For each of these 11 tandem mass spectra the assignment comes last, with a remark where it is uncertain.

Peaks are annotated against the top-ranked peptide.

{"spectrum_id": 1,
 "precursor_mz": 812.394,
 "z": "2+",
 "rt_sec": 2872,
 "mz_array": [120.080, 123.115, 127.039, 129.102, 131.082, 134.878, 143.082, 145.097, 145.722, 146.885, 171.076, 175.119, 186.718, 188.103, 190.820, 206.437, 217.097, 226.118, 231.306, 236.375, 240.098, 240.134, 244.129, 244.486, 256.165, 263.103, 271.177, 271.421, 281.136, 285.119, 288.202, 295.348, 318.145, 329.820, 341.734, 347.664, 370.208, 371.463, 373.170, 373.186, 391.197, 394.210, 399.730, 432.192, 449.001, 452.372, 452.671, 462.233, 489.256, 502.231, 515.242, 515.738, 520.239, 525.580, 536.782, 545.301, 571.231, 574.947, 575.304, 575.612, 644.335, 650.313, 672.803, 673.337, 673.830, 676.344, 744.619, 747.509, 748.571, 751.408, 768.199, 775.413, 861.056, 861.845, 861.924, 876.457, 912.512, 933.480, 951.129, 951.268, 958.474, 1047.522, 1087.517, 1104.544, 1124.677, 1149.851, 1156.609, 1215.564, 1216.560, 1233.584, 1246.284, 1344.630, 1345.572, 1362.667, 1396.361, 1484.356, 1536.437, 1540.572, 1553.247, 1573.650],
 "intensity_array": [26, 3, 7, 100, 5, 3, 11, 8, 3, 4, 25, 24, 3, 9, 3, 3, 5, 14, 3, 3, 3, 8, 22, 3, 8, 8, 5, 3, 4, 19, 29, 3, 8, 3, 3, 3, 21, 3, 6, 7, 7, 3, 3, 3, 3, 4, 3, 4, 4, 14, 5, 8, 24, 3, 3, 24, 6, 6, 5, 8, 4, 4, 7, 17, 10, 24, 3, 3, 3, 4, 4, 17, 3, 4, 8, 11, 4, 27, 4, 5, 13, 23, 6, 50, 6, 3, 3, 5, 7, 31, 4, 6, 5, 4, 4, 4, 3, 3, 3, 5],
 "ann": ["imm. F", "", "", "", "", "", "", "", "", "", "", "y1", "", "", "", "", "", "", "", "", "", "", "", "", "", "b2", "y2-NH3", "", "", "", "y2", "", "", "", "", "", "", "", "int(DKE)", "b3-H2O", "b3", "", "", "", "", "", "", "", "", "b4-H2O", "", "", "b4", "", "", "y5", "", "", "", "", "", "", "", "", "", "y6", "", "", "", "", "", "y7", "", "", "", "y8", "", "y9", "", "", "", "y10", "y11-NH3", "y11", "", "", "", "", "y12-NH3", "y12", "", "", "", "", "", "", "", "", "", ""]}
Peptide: FDKEGNGTVMGAEIR
Chance of being right: 70%
Competing matches: FDKEGNGTVMGAELR - 25%
These differ only by I and L, which have the same mass.

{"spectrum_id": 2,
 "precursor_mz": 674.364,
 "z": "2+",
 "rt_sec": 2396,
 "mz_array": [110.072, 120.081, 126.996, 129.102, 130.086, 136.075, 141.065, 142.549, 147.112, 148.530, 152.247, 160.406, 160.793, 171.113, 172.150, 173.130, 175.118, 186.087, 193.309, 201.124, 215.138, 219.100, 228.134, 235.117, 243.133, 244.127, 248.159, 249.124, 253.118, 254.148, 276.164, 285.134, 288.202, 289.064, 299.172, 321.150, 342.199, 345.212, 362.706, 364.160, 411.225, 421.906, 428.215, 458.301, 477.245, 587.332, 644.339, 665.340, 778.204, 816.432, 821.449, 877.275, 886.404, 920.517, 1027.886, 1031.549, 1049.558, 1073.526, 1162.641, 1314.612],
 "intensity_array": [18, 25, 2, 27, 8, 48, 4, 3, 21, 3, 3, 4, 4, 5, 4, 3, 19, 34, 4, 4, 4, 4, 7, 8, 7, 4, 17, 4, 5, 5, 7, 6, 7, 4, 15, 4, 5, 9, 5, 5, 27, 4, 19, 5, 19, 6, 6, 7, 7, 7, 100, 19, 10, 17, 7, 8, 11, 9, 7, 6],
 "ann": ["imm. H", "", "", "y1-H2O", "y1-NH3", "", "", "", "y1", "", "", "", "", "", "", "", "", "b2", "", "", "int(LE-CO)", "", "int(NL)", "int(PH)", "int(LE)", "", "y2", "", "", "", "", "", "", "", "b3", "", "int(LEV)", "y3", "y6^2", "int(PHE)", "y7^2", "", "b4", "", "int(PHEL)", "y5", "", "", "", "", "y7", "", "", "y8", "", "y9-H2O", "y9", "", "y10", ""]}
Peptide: ANLEVPHELPTK
Chance of being right: 99%
Formula: C60H98N16O19 | Organism: Homo sapiens

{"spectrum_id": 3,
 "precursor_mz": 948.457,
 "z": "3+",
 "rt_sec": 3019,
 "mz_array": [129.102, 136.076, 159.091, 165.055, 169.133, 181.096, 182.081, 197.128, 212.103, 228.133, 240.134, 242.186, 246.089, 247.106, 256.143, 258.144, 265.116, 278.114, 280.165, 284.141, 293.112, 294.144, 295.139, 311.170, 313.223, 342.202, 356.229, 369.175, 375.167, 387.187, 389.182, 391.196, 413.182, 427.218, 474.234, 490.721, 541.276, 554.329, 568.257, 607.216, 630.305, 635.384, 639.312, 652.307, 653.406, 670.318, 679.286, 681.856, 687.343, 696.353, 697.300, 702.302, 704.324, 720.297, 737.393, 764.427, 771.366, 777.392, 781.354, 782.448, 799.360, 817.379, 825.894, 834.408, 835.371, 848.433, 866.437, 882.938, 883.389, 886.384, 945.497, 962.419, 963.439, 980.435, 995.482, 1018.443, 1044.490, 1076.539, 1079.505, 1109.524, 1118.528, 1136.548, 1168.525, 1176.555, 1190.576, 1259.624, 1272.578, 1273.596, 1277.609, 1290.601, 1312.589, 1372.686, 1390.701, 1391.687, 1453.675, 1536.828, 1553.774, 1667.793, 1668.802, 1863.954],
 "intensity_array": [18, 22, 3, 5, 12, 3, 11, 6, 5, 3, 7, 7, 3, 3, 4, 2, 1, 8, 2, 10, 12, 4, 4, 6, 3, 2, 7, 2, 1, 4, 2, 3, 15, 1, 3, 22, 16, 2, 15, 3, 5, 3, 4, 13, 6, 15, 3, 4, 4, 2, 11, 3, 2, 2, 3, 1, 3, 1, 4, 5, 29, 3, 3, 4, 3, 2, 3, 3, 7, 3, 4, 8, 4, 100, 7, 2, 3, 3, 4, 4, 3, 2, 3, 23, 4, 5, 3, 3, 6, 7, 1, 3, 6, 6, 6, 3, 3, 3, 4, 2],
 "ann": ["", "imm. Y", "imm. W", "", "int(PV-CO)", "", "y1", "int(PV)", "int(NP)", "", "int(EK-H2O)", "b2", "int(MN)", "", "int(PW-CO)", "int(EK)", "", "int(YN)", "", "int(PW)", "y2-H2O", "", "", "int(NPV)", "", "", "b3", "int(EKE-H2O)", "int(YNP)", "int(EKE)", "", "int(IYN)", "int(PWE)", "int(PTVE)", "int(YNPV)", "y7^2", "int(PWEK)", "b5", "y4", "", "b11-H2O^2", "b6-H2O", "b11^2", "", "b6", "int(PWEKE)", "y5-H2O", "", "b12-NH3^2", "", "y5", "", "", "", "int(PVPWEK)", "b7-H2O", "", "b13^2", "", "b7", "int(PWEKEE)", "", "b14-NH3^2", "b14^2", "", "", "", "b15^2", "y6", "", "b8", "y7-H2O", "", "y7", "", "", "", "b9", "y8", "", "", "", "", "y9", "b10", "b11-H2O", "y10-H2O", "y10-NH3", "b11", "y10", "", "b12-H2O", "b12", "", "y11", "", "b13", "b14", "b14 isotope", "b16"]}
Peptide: LKNPTVEYMNSIYNPVPWEKEEY
Chance of being right: 99%
Formula: C131H191N29O40S | Organism: Homo sapiens

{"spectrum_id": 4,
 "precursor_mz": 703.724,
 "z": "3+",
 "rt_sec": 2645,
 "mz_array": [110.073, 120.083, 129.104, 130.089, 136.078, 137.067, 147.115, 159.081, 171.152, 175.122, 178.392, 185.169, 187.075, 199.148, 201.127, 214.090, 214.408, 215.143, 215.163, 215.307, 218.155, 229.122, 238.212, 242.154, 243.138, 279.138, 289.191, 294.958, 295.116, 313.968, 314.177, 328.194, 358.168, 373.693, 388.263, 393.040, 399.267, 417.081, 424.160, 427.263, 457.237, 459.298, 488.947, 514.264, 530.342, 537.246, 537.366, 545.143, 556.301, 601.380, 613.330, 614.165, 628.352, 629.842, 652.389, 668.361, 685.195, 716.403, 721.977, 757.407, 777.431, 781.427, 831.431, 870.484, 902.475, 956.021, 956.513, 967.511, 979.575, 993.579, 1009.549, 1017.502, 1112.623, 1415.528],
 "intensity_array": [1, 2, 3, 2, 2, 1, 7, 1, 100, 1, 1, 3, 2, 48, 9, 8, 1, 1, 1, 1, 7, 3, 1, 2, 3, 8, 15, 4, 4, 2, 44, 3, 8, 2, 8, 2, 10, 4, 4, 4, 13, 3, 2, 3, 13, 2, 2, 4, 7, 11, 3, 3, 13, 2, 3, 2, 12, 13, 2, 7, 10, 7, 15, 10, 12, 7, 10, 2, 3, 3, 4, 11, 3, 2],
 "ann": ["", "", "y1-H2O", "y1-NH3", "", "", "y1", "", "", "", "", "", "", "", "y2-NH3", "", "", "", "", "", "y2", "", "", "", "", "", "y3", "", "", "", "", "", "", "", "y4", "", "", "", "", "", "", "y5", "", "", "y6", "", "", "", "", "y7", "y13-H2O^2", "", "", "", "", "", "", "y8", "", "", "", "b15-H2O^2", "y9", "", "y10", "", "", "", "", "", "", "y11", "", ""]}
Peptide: TRGVPAKRLLDADDAAAVAAK
Chance of being right: 90%
Formula: C90H157N29O29 | Organism: Homo sapiens

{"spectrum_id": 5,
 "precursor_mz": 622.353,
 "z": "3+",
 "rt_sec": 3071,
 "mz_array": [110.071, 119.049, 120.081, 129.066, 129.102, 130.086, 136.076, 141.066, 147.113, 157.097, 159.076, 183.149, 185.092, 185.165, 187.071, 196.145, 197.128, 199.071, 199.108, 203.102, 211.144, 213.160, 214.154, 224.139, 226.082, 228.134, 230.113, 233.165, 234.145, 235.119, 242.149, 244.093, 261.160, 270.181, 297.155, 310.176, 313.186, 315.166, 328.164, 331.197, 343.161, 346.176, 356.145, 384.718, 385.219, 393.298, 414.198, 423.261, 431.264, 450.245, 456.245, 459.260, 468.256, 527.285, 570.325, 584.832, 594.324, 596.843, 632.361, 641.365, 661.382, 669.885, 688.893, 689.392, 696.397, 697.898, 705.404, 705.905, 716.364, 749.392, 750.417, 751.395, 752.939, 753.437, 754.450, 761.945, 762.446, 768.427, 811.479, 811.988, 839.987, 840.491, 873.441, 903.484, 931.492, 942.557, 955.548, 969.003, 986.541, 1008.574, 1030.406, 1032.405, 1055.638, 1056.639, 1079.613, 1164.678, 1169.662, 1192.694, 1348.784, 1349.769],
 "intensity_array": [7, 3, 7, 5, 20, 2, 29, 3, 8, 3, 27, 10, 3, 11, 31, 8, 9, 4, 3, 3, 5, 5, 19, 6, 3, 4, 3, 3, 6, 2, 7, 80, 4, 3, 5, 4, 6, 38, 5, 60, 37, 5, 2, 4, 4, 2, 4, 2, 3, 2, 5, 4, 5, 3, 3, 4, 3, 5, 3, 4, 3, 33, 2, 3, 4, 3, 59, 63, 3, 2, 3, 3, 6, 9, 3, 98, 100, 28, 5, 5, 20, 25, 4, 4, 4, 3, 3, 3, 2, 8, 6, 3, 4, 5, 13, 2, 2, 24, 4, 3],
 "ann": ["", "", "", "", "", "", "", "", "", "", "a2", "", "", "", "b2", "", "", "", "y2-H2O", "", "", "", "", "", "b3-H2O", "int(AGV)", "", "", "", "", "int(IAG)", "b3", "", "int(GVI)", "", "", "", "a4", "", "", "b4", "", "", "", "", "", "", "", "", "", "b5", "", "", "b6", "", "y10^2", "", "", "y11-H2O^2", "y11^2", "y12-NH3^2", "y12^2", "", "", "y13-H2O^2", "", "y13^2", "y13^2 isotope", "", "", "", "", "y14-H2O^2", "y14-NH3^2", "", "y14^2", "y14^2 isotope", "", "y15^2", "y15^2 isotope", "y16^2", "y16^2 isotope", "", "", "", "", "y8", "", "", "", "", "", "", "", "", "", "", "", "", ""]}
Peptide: DAGVIAGLNVLRIINEPT
Chance of being right: 90%
Formula: C82H141N23O26

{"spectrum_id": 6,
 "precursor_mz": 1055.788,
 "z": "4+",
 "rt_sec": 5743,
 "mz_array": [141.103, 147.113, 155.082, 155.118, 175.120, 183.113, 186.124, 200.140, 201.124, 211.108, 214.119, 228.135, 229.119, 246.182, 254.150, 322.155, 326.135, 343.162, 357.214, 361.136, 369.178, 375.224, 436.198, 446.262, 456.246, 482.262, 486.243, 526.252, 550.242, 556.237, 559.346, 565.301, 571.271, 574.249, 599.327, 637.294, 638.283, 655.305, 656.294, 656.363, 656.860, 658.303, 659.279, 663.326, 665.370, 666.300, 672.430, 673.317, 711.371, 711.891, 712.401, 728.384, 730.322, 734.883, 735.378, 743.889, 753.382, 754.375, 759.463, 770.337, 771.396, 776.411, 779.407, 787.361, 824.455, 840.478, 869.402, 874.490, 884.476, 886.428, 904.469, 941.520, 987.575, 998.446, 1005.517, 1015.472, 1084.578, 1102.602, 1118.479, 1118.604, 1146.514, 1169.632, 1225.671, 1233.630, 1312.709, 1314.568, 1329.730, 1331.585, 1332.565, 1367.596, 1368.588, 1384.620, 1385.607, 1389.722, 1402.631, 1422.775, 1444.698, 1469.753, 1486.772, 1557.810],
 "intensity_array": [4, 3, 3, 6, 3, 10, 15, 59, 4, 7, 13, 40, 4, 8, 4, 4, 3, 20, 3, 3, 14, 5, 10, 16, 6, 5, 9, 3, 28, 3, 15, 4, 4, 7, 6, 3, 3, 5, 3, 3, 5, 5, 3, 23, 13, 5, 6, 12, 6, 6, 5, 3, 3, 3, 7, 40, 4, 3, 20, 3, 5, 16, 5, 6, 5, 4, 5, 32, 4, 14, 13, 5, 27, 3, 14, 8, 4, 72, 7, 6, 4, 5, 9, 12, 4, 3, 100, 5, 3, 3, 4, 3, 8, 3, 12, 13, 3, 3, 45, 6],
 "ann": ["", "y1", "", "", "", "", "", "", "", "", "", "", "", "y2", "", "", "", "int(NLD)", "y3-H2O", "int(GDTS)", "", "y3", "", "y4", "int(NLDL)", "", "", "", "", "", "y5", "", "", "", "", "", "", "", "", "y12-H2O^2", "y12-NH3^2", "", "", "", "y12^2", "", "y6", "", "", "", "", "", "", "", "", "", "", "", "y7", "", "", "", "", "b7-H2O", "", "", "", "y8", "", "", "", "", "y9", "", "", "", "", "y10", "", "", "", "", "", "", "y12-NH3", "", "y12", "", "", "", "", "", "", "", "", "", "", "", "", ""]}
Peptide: (+43.01)-VFDAELSQLQTQVGDTSVVLSMDNNRNLDLDSIIAEVK
Chance of being right: 90%
Formula: C179H295N49O66S | Organism: Homo sapiens

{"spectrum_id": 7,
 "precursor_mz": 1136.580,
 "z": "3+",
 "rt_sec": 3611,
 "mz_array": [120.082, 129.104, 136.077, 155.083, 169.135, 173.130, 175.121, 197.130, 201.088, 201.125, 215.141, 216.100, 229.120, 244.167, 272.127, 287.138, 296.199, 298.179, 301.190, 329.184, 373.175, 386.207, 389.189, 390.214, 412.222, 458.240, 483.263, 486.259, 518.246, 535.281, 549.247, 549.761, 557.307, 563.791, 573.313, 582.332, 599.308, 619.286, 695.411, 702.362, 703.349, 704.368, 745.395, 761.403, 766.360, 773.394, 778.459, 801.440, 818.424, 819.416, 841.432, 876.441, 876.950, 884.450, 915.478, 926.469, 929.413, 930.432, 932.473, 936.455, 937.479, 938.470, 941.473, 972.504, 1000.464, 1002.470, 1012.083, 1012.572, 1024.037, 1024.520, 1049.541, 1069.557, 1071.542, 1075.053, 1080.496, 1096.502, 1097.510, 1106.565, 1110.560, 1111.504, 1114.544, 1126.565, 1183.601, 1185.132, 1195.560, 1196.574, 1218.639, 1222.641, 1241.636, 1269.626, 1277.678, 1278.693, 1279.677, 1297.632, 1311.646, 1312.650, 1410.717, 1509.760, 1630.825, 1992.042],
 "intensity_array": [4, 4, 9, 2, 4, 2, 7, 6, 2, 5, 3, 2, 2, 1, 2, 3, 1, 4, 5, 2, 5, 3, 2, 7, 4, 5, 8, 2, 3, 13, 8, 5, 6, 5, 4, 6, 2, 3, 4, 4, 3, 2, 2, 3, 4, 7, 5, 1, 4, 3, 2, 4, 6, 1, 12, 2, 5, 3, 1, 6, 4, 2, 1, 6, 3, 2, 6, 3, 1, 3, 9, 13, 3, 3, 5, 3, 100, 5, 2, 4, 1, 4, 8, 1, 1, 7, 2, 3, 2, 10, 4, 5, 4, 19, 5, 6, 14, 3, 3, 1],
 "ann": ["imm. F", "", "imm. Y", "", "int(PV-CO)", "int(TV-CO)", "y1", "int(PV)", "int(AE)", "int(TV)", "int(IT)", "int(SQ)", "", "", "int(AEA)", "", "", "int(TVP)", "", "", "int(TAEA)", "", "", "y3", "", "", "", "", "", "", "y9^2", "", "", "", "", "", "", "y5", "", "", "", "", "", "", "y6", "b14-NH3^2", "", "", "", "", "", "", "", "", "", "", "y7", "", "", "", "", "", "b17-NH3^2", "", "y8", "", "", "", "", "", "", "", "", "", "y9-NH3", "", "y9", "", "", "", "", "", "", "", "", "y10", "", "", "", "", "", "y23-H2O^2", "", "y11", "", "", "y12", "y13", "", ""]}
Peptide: KM(+15.99)KETAEAYLGQPVKHAVITVPAYFNDSQR
Chance of being right: 90%
Formula: C152H239N41O46S | Organism: Homo sapiens

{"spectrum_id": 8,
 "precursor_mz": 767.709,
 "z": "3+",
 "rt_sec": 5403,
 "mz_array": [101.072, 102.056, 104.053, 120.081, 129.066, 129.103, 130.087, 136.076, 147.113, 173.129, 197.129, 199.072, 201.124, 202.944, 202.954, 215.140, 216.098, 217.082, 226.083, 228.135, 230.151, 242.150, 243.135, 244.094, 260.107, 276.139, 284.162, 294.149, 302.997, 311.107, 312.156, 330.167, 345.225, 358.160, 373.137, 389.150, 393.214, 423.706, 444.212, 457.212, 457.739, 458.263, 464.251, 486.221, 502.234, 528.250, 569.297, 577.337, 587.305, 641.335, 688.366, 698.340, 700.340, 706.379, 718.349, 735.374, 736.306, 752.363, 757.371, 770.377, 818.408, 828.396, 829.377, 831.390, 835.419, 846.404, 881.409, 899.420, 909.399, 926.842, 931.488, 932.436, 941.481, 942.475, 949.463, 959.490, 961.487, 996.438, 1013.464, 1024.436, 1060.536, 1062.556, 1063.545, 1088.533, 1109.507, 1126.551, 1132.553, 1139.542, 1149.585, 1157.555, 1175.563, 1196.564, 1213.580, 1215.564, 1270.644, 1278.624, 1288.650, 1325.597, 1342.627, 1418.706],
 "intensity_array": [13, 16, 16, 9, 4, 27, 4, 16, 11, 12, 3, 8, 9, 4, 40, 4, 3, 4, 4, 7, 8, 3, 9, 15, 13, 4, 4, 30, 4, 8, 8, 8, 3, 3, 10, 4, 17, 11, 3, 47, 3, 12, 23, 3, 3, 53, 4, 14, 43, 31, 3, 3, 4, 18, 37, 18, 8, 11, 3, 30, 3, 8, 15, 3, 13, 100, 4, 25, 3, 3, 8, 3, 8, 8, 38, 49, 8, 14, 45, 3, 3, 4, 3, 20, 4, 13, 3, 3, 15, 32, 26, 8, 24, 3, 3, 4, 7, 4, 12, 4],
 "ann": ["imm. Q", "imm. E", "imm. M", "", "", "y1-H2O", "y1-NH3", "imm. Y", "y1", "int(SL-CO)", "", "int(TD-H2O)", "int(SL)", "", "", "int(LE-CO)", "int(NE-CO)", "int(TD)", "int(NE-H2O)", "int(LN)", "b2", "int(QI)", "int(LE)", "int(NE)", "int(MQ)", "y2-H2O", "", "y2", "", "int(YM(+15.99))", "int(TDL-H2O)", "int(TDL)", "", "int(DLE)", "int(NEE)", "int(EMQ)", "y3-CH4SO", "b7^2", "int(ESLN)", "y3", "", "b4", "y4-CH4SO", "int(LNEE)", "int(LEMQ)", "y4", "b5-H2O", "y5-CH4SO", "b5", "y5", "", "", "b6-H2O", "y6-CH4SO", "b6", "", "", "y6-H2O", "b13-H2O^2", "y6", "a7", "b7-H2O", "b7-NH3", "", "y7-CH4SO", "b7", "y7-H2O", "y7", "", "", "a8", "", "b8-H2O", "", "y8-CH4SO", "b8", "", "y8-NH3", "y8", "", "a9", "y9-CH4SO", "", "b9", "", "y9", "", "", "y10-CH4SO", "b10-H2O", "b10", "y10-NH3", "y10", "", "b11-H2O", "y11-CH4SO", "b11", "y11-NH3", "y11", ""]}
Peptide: KTDLEMQIESLNEELAYM(+15.99)K
Chance of being right: 99%
Formula: C98H161N23O36S2 | Organism: Homo sapiens

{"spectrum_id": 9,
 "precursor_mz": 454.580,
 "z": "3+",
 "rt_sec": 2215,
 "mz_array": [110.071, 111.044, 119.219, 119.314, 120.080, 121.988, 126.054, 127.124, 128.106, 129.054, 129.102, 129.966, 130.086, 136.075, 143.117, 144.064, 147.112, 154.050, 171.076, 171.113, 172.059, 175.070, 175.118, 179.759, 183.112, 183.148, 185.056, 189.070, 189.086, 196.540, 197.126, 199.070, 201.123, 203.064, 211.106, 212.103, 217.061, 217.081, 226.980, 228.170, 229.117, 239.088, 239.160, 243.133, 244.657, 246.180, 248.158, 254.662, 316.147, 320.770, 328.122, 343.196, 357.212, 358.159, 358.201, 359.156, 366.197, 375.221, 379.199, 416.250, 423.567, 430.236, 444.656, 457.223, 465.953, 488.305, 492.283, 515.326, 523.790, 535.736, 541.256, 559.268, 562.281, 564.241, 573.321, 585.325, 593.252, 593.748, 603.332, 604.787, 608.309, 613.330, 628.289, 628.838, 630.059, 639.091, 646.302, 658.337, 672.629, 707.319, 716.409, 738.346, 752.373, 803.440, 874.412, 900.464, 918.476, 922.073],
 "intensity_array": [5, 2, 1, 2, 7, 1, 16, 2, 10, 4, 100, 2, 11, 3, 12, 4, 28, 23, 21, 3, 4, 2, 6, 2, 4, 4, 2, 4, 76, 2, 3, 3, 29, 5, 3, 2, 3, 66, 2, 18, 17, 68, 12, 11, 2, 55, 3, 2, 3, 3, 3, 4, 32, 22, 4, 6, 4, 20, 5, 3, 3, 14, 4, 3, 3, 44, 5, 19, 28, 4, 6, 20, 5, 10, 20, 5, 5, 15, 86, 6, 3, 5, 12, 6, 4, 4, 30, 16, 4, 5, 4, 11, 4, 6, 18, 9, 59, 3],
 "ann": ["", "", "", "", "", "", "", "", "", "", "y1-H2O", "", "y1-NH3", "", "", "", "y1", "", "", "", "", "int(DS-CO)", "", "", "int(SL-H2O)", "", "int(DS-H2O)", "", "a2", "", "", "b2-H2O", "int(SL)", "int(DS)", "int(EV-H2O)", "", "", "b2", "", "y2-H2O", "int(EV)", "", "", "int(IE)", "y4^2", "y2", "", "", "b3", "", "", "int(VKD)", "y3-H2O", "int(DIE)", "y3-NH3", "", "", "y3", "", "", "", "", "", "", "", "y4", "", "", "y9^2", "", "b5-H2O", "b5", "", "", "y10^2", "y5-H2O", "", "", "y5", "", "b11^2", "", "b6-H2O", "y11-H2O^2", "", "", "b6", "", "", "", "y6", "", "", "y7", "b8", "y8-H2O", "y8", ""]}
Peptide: SEVKDSLDIEVK
Chance of being right: 90%
Formula: C58H100N14O23 | Organism: Homo sapiens

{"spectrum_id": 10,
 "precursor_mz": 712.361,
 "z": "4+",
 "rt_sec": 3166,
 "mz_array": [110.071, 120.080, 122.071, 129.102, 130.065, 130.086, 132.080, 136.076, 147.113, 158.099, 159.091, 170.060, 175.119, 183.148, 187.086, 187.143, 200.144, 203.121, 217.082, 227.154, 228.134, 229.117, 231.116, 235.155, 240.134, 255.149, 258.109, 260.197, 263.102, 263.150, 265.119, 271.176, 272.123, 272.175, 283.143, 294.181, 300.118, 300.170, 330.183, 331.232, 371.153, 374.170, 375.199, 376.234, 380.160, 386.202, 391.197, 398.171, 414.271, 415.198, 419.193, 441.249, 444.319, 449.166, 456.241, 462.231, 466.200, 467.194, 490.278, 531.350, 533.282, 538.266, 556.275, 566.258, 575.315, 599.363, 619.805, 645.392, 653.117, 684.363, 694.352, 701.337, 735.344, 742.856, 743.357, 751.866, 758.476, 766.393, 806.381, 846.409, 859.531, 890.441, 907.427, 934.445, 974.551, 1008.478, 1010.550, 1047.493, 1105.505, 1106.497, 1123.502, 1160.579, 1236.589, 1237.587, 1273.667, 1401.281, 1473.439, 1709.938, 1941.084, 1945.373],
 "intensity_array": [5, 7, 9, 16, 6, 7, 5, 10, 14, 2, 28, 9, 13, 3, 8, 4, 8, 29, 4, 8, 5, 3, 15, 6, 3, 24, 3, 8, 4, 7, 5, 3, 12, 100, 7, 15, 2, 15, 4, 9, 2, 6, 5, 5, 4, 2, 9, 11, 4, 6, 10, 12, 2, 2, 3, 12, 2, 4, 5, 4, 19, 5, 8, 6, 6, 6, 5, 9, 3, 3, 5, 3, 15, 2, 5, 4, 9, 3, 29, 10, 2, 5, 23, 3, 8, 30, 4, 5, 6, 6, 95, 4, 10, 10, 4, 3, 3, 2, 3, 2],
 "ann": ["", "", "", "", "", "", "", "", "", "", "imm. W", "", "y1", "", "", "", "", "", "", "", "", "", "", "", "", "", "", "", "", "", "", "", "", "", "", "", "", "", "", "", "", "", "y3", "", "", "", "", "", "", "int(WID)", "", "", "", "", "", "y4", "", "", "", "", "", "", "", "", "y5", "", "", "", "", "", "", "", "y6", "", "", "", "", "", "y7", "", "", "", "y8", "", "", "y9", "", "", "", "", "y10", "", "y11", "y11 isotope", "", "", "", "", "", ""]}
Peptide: N(+0.98)QRGELSVGQLLKWIDTTAC(+57.02)LSAER
Chance of being right: 45%
Competing matches: NQ(+0.98)RGELSVGQLLKWIDTTAC(+57.02)LSAER - 20%; NQRGELSVGQ(+0.98)LLKWIDTTAC(+57.02)LSAER - 20%; NQRGELSVGQLLKWIDTTAC(+57.02)LSAER at M+1 - 5%
Organism: Homo sapiens
Probable second peptide in the scan: MVVQKPHGTMEYTAGNQDTLNSIALK (4+, m/z 712.36): 147.113: y1 | 231.116: b2 | 260.197: y2 | 330.183: b3 | 331.232: y3 | 444.319: y4 | 531.350: y5 | 645.392: y6 | 758.476: y7 | 974.551: y9 | 1273.667: y12

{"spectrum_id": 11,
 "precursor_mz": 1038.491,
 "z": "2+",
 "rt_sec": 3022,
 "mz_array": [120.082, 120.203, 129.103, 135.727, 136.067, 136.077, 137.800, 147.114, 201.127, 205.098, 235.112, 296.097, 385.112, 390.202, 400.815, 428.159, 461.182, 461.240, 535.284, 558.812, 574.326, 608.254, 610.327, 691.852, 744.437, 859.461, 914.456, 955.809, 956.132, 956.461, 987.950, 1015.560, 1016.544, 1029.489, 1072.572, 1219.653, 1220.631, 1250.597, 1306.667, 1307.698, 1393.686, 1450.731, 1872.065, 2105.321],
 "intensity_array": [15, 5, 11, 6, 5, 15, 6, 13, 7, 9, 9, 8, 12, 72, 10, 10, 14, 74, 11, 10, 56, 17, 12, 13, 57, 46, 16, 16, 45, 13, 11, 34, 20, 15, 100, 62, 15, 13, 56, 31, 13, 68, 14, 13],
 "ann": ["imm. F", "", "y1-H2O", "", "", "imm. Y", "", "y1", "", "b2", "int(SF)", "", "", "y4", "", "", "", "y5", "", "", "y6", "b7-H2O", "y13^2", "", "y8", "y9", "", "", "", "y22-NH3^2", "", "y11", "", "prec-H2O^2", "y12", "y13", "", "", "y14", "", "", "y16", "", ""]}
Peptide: FGSGGGYGSSFGGVDGLLAGGEK
Chance of being right: 99%
Formula: C91H134N24O32 | Organism: Homo sapiens

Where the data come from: Biological source: Homo sapiens. These are HCD spectra.